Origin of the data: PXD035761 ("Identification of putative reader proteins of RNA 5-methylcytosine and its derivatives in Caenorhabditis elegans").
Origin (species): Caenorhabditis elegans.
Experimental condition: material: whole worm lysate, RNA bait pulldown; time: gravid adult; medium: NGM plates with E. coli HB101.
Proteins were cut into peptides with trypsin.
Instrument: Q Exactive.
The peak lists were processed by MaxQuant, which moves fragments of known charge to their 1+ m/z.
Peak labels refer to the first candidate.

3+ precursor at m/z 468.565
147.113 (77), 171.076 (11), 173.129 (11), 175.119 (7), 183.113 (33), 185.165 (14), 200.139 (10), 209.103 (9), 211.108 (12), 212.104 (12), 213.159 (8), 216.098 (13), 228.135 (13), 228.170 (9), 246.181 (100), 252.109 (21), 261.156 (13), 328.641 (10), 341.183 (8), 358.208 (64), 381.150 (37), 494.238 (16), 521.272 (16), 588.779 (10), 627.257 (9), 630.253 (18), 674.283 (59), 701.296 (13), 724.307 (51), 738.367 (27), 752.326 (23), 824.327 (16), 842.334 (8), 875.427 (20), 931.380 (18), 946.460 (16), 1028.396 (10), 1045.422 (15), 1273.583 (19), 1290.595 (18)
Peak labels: y1 (147.113), y2 (246.181), y6 (738.367), y7 (875.427), y8 (946.460), y10²⁺ (588.779), y11 (1290.595), b2 (228.135), y2-H2O (228.170), b2-NH3 (211.108), a2 (200.139)
Proposed peptide: LNTEAHYVDDVK (prob. 99%)
PTMs: none
Calculated mass: 1402.6729 Da
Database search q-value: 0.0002
Protein: THO complex subunit 5 (thoc-5, C2BR94)
Observed mass: 1402.673 Da
Order taken from the database: T3-E4, Y7-D10